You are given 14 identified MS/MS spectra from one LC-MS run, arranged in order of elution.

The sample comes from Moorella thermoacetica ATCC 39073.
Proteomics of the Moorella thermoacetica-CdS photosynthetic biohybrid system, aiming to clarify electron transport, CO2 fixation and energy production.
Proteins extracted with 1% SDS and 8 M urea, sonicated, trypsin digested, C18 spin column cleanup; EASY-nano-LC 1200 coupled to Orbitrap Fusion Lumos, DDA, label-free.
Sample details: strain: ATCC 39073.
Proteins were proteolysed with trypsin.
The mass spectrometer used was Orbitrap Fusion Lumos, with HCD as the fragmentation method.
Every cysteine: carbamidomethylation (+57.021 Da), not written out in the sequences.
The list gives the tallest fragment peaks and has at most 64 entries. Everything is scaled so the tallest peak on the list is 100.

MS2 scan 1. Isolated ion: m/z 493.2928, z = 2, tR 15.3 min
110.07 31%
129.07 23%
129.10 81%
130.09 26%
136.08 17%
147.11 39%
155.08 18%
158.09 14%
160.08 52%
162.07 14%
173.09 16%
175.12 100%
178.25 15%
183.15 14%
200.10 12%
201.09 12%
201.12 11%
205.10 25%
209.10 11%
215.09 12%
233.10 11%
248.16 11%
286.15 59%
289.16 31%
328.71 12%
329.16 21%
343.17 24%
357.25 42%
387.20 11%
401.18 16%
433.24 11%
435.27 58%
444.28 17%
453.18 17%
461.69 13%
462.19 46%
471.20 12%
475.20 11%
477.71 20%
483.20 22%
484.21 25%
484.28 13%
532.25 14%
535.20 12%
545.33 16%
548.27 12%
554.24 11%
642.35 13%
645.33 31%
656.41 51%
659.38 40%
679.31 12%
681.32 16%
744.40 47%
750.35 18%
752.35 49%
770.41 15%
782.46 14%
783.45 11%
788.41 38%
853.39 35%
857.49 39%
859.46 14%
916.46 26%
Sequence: KLVLQDNR
Certainty: 99%
Theoretical neutral mass: 984.5716 Da; Mass error: -0.6 ppm; Explained intensity: 17%; Neutral mass: 984.571 Da
Peak annotations:
mz,ion
158.09,y1-NH3
175.12,y1
289.16,y2
532.25,y4
645.33,y5
744.40,y6
857.49,y7
Likely also present: AGAENTSPLK (2+, m/z 494.26): b2 129.07, y1 147.11, b3 200.10, y3 357.25, y4 444.28, y5 545.33, y6 659.38, y7 788.41

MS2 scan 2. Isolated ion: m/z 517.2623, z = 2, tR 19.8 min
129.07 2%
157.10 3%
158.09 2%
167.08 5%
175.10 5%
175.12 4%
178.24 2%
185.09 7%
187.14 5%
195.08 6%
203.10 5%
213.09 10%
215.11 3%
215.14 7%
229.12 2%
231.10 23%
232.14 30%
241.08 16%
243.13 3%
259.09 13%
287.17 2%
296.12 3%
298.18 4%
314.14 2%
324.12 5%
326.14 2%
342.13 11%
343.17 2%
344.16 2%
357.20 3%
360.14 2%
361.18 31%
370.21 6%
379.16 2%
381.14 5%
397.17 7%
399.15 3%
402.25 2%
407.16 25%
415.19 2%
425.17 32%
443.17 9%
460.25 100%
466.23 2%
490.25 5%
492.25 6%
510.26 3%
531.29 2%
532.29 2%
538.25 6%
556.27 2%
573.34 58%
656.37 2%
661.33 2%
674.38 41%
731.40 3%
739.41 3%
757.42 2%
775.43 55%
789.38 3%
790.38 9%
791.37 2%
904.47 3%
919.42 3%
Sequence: EETTIVEGR
Certainty: 99%
Theoretical neutral mass: 1032.5088 Da; Mass error: +1.3 ppm; Explained intensity: 68%; Neutral mass: 1032.510 Da
Peak annotations:
mz,ion
158.09,y1-NH3
175.12,y1
185.09,int TT-H2O
187.14,int TI-CO
203.10,int TT
215.11,y2-NH3
215.14,int TI
229.12,int VE
231.10,a2
232.14,y2
241.08,b2-H2O
259.09,b2
287.17,y5++
342.13,b3-H2O
343.17,y3-H2O
344.16,y3-NH3
360.14,b3
361.18,y3
460.25,y4
556.27,b5-H2O
573.34,y5
656.37,y6-H2O
674.38,y6
757.42,y7-H2O
775.43,y7
904.47,y8

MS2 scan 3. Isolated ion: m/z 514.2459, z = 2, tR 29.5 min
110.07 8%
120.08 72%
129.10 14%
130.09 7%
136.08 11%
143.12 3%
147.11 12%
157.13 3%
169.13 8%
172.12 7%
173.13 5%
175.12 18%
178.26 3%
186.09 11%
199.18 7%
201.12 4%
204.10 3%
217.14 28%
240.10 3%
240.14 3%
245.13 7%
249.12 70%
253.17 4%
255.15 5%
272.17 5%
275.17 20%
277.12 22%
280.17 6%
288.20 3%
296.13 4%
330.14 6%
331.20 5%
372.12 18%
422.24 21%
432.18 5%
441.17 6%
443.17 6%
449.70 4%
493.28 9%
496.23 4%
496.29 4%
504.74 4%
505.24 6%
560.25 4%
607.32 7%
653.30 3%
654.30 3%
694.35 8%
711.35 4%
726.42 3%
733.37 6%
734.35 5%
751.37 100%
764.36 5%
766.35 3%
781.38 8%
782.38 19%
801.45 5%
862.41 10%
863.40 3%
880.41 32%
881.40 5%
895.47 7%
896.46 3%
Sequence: FEGSNAFGAK
Certainty: 99%
Theoretical neutral mass: 1026.4771 Da; Mass error: +0.2 ppm; Explained intensity: 61%; Protein: DUF4352 domain-containing protein (Moth_0486, Q2RL73); Taxon: Moorella thermoacetica; Neutral mass: 1026.477 Da
Peak annotations:
mz,ion
120.08,imm(F)
129.10,y1-H2O
130.09,y1-NH3
147.11,y1
201.12,y2-NH3
249.12,a2
275.17,y3
277.12,b2
330.14,int GSNA
422.24,y4
493.28,y5
505.24,p-H2O++
607.32,y6
694.35,y7
733.37,y8-H2O
734.35,y8-NH3
751.37,y8
862.41,y9-H2O
863.40,y9-NH3
880.41,y9

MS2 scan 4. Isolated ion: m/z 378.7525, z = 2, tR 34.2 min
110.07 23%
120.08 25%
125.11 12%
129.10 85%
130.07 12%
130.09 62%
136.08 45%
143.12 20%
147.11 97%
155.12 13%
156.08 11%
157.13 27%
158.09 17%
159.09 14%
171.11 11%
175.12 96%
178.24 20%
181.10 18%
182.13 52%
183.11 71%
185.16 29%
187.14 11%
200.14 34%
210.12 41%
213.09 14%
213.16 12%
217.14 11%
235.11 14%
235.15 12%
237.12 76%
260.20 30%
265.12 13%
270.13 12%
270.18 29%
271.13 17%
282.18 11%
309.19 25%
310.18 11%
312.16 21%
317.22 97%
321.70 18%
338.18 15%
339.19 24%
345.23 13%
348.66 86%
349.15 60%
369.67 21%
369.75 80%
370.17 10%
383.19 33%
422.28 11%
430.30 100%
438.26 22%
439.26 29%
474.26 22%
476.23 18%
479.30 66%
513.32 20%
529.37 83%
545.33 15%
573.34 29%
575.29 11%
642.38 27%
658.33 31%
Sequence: QVVLGLK
Certainty: 99%
Theoretical neutral mass: 755.4905 Da; Mass error: -0.1 ppm; Explained intensity: 41%; Neutral mass: 755.490 Da
Peak annotations:
mz,ion
129.10,y1-H2O
130.09,y1-NH3
147.11,y1
200.14,a2
210.12,b2-H2O
260.20,y2
270.18,int VLG
309.19,b3-H2O
310.18,b3-NH3
317.22,y3
369.75,p-H2O++
422.28,b4-H2O
430.30,y4
479.30,b5-H2O
529.37,y5

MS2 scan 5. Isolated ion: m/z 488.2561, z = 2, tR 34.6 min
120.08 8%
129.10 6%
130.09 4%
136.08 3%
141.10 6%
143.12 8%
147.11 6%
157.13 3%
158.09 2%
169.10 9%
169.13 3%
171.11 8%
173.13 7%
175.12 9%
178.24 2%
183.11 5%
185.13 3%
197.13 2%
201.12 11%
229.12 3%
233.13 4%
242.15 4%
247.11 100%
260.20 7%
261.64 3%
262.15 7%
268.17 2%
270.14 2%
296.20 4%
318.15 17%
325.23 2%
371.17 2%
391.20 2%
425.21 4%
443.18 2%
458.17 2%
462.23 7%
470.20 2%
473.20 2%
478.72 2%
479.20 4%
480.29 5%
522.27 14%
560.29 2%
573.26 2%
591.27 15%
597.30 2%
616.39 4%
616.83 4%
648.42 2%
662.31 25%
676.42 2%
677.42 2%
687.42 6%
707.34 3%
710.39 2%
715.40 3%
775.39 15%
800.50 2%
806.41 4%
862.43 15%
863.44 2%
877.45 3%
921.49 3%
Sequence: LSLAEAESR
Certainty: 90%
Theoretical neutral mass: 974.5033 Da; Mass error: -5.8 ppm; Explained intensity: 29%; Neutral mass: 974.498 Da
Peak annotations:
mz,ion
158.09,y1-NH3
173.13,a2
175.12,y1
183.11,b2-H2O
201.12,b2
262.15,y2
296.20,b3-H2O
391.20,y3
462.23,y4
591.27,y5
662.31,y6
775.39,y7
862.43,y8

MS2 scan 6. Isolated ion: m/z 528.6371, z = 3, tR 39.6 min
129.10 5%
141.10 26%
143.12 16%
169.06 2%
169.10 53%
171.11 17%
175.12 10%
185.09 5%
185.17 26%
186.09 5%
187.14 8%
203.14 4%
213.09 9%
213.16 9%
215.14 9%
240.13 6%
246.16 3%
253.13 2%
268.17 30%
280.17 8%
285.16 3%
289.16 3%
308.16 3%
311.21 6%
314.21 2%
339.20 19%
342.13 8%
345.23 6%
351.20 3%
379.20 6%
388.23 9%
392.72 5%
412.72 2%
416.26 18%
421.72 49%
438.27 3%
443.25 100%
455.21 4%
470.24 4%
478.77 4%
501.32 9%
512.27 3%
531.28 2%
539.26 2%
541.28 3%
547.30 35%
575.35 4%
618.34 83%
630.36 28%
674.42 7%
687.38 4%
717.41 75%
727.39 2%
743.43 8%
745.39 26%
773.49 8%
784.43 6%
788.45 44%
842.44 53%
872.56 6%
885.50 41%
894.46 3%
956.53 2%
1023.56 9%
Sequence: VAVYKPAAPGQDLVR
Certainty: 90%
Theoretical neutral mass: 1582.8831 Da; Mass error: +4.0 ppm; Explained intensity: 10%; Neutral mass: 1582.889 Da
Peak annotations:
mz,ion
143.12,a2
171.11,b2
175.12,y1
392.72,y7++
630.36,y5
687.38,y6
784.43,y7
1023.56,y10
Likely also present: VAPAVAMAVAR (2+, m/z 528.30): y2 246.16, b3 268.17, b4 339.20, y3 345.23, y4 416.26, b5 438.27, y5 547.30, y6 618.34, y7 717.41, y8 788.45, y9 885.50, y10 956.53

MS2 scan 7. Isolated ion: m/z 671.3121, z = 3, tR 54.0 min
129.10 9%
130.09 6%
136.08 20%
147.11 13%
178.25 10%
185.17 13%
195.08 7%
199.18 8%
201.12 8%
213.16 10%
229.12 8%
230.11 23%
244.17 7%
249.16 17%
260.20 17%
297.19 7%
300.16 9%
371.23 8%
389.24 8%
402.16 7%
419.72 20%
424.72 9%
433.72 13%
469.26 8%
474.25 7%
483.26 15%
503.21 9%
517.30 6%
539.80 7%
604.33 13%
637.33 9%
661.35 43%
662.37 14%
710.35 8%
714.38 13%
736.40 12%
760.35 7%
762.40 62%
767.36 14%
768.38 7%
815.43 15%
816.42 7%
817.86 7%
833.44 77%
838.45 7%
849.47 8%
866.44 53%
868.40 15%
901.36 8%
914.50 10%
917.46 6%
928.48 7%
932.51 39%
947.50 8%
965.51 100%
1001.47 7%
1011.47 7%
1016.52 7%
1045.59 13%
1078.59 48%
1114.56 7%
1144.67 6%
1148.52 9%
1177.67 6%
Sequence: IYTDEELHNYSEEELK
Certainty: 90%
Theoretical neutral mass: 2010.9058 Da; Mass error: +4.3 ppm; Explained intensity: 15%; Neutral mass: 2010.914 Da
Peak annotations:
mz,ion
129.10,y1-H2O
130.09,y1-NH3
136.08,imm(Y)
147.11,y1
249.16,a2
260.20,y2
371.23,y3-H2O
389.24,y3
760.35,y12++
817.86,y13++
868.40,y14++
1001.47,b8
1011.47,y8
1148.52,y9
Likely also present: TQTLEHGVVIVATGSQEIK (3+, m/z 670.70): b2 230.11, y4 517.30, y5 604.33, y6 661.35, b6 710.35, y7 762.40, y8 833.44, b8 866.44, y9 932.51, b9 965.51, y10 1045.59, b10 1078.59, y11 1144.67, b11 1177.67

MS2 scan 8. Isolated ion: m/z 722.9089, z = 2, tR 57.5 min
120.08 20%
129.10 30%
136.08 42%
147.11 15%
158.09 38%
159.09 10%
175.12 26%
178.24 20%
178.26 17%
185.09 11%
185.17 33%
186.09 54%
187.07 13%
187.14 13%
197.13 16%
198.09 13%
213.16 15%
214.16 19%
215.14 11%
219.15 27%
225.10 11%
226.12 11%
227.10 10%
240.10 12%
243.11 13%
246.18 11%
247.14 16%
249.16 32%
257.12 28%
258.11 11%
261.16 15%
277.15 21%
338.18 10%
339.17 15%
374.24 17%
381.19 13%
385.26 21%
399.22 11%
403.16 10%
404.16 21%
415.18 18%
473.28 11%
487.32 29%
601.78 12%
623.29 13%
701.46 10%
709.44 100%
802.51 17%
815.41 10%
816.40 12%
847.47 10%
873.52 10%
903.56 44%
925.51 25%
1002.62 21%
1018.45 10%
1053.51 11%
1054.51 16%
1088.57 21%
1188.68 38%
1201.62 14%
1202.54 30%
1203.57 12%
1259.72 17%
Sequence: NAAGEVTTTIILNK
Certainty: 90%
Theoretical neutral mass: 1443.7933 Da; Mass error: +6.9 ppm; Explained intensity: 31%; Neutral mass: 1443.803 Da
Peak annotations:
mz,ion
129.10,y1-H2O
147.11,y1
158.09,a2
186.09,b2
240.10,b3-NH3
257.12,b3
258.11,int AGE
261.16,y2
374.24,y3
487.32,y4
701.46,y6
802.51,y7
903.56,y8
1002.62,y9
1188.68,y11
1259.72,y12
Likely also present: QNLYTDPQVPIR (2+, m/z 722.38): y1 175.12, b2 243.11, y3 385.26, y6 709.44, y8 925.51, y9 1088.57

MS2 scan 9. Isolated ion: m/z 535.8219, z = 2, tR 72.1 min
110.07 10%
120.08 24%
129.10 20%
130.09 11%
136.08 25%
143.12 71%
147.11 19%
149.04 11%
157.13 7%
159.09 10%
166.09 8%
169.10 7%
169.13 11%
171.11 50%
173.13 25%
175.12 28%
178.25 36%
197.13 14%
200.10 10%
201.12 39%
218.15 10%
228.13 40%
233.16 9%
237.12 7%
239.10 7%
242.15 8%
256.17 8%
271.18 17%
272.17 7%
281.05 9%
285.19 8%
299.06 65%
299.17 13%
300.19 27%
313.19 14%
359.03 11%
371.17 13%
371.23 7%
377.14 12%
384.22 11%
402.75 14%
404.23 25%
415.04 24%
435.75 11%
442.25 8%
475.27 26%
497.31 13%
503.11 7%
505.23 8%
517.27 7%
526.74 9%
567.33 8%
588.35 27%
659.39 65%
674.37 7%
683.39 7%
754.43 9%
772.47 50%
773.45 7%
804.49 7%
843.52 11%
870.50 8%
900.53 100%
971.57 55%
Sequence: VAGALALAWAK
Certainty: 99%
Theoretical neutral mass: 1069.6284 Da; Mass error: +0.8 ppm; Explained intensity: 56%; Neutral mass: 1069.629 Da
Peak annotations:
mz,ion
129.10,y1-H2O
130.09,y1-NH3
143.12,a2
147.11,y1
159.09,imm(W)
171.11,b2
200.10,int AGA
201.12,y2-NH3
218.15,y2
228.13,b3
242.15,int GAL
256.17,int ALA
271.18,a4
299.17,b4
313.19,int AGAL
404.23,y3
475.27,y4
588.35,y5
659.39,y6
772.47,y7
843.52,y8
900.53,y9
971.57,y10

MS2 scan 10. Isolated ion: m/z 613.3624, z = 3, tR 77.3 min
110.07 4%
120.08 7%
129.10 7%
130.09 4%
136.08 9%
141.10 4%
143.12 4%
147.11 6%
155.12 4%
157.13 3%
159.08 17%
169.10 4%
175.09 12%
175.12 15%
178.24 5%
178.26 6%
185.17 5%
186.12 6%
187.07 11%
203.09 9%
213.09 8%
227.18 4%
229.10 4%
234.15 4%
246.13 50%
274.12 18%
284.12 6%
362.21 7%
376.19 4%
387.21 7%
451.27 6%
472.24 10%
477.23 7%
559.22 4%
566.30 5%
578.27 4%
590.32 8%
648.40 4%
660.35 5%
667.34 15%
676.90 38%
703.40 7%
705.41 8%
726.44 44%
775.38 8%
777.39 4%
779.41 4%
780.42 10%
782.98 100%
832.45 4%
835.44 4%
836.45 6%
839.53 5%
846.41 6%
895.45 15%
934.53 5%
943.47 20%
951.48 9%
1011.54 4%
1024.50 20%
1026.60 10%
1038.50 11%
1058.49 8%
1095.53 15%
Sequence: CILVGIRPELAQTIVR
Certainty: 90%
Theoretical neutral mass: 1837.0608 Da; Mass error: +2.5 ppm; Explained intensity: 43%; Neutral mass: 1837.065 Da
Peak annotations:
mz,ion
175.12,y1
227.18,int IL
246.13,a2
274.12,b2
387.21,b3
648.40,y11++
676.90,y12++
726.44,y13++
782.98,y14++
839.53,y15++
1026.60,y9
Likely also present: MAEDLTDYLR (2+, m/z 613.79): b2 203.09, y3 451.27, y4 566.30, y5 667.34, y7 895.45, y8 1024.50, y9 1095.53

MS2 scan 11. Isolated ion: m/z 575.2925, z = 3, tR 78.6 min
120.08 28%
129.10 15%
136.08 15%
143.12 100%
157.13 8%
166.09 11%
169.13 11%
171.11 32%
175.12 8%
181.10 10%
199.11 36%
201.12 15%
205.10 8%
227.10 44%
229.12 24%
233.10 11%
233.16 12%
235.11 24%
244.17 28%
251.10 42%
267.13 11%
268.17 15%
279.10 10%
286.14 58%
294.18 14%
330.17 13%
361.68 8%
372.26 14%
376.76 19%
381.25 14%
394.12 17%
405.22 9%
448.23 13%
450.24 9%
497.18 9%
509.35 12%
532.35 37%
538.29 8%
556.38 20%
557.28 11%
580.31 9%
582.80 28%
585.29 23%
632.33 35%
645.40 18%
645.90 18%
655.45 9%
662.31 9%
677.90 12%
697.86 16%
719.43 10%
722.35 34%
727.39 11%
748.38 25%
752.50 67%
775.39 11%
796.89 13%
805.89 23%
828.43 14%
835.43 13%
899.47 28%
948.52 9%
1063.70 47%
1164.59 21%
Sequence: IDTMVTDLIHHSWR
Certainty: 99%
Theoretical neutral mass: 1722.8512 Da; Mass error: +2.6 ppm; Explained intensity: 25%; Neutral mass: 1722.856 Da
Peak annotations:
mz,ion
175.12,y1
201.12,a2
229.12,b2
330.17,b3
361.68,y5++
448.23,y3
582.80,y9++
585.29,y4
632.33,y10++
697.86,y11++
722.35,y5
748.38,y12++
796.89,y13-H2O++
805.89,y13++
835.43,y6
948.52,y7
1164.59,y9
Likely also present: GIDFPEPTLPVAIKPK (3+, m/z 574.67): b2 171.11, y2 244.17, b3 286.14, y3 372.26, y5 556.38, y6 655.45, y7 752.50

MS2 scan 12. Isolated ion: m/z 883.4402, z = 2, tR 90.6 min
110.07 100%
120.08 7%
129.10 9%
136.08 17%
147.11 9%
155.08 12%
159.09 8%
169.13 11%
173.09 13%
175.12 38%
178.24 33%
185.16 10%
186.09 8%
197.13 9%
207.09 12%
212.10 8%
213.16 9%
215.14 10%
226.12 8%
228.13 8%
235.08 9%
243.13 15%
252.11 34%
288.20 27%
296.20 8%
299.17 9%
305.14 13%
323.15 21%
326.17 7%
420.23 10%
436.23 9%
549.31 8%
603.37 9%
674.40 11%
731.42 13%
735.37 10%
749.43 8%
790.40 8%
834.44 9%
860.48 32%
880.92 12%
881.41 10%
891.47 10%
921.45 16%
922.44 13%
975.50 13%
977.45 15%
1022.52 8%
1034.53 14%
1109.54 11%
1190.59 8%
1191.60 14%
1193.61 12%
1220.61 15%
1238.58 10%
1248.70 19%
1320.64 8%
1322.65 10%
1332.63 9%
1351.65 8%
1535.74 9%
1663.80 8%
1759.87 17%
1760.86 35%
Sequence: TALELESMGVDSICIK
Certainty: 90%
Theoretical neutral mass: 1764.8638 Da; Mass error: +1.2 ppm; Explained intensity: 13%; Neutral mass: 1764.866 Da
Peak annotations:
mz,ion
129.10,y1-H2O
147.11,y1
155.08,b2-H2O
173.09,b2
420.23,y3
735.37,y6
834.44,y7
891.47,y8
1022.52,y9
1109.54,y10
1238.58,y11
1351.65,y12
Likely also present: HNAILSLHPGAGGTESQDWAAMLLR (3+, m/z 882.44): y1 175.12, b2 252.11, y2 288.20, b3 323.15, b5 549.31, y6 674.40, b7 749.43, y7 860.48, y10 1190.59

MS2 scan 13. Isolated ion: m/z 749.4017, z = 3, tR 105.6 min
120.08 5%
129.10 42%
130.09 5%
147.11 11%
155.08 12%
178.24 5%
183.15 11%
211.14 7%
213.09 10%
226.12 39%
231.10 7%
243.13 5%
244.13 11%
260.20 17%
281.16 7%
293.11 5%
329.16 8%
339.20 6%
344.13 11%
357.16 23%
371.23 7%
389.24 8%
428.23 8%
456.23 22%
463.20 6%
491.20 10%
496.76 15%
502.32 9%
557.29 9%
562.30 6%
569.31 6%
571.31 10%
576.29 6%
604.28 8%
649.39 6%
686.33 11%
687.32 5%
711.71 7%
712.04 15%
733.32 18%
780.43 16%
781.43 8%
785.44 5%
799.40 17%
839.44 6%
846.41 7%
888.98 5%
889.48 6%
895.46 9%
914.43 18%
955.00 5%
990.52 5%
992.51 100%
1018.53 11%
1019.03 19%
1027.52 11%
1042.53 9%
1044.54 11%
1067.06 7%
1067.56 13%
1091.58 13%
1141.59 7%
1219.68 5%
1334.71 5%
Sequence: IPGAMVTELDKVPDMFLELK
Certainty: 99%
Theoretical neutral mass: 2245.1738 Da; Mass error: +4.2 ppm; Explained intensity: 79%; Neutral mass: 2245.183 Da
Peak annotations:
mz,ion
120.08,imm(F)
129.10,y1-H2O
130.09,y1-NH3
147.11,y1
155.08,int PG
183.15,a2
211.14,b2
213.09,int PD
226.12,int PGA
231.10,int TE
243.13,int EL
244.13,int DK
260.20,y2
339.20,b4
344.13,int PDM
357.16,int PGAM
371.23,y3-H2O
389.24,y3
456.23,int PGAMV
491.20,int PDMF
496.76,y8++
502.32,y4
569.31,b6
604.28,int PDMFL
649.39,y5
711.71,y19+++
712.04,y19+++ 13C
733.32,int PDMFLE
780.43,y6
799.40,b8
839.44,y14++
888.98,y15++
889.48,y15++ 13C
895.46,y7
992.51,y8
1018.53,y18++
1019.03,y18++ 13C
1027.52,b10
1067.06,y19++
1067.56,y19++ 13C
1091.58,y9
1219.68,y10
1334.71,y11

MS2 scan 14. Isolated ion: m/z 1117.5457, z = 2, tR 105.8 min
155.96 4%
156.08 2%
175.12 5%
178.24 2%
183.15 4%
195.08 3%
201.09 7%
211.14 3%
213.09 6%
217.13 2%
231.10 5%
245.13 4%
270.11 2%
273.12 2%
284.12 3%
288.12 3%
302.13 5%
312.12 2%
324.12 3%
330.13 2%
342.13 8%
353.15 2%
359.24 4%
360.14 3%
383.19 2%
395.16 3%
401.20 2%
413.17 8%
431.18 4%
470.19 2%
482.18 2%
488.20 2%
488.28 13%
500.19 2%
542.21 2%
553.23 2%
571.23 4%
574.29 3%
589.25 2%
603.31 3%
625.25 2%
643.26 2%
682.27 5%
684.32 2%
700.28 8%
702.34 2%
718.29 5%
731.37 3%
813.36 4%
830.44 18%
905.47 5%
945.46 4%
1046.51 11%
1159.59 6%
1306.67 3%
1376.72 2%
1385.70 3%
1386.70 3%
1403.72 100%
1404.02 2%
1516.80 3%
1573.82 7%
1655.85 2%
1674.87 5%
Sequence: ETEAETGIPFITDVQDELAR
Certainty: 99%
Theoretical neutral mass: 2233.0750 Da; Mass error: +0.8 ppm; Explained intensity: 82%; Neutral mass: 2233.077 Da
Peak annotations:
mz,ion
175.12,y1
183.15,int IP-CO
201.09,int EA
211.14,int IP
213.09,b2-H2O
217.13,int PF-CO
231.10,b2
245.13,int PF
270.11,int ETG-H2O
284.12,int TEA-H2O
288.12,int ETG
302.13,int TEA
312.12,int EAE-H2O
330.13,int EAE
342.13,b3-H2O
359.24,y3
360.14,b3
401.20,int ETGI
413.17,b4-H2O
431.18,b4
488.28,y4
542.21,b5-H2O
574.29,int PFITD
603.31,y5
643.26,b6-H2O
700.28,b7-H2O
718.29,b7
731.37,y6
813.36,b8-H2O
830.44,y7
945.46,y8
1046.51,y9
1159.59,y10
1306.67,y11
1385.70,y12-H2O
1386.70,y12-NH3
1403.72,y12
1516.80,y13
1573.82,y14
1674.87,y15